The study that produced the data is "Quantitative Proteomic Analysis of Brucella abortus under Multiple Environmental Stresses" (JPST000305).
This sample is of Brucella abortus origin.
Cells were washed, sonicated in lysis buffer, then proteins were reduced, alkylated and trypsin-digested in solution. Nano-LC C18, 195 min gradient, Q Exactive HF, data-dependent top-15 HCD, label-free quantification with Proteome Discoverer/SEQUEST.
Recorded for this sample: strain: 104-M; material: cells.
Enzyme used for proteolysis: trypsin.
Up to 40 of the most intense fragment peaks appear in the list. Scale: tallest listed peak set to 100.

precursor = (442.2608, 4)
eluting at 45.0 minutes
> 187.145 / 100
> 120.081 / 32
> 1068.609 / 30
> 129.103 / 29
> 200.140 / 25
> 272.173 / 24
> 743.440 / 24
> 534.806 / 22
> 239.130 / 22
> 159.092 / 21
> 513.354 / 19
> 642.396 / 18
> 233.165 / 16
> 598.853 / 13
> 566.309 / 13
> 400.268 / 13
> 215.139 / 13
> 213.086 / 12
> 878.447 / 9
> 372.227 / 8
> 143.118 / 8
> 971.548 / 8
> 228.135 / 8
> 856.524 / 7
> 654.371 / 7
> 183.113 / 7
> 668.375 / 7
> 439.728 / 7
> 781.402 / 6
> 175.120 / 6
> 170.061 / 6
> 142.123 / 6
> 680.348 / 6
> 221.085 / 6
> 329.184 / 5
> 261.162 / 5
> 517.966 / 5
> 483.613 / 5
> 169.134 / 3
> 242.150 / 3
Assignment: TINLQKPDITELKPR
How sure: 0.99
Chemical formula: C78H136N22O24
Precursor error: +2.4 ppm
Matched intensity: 63%
Bonds covered: 12 of 14
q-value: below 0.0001
Protein's organism: Brucella abortus
Order not fixed by the main ion series: T1-I2, L4-Q5
Annotated peaks: 175.120 (y1), 187.145 (a2), 200.140 (internal-IN-CO), 213.086 (internal-PD), 215.139 (b2), 228.135 (internal-IN), 242.150 (internal-LQ), 272.173 (y2), 329.184 (b3), 372.227 (y6++), 400.268 (y3), 513.354 (y4), 517.966 (y13+++), 534.806 (y9++), 598.853 (y10++), 642.396 (y5), 654.371 (y11-NH3++), 743.440 (y6), 856.524 (y7), 971.548 (y8), 1068.609 (y9)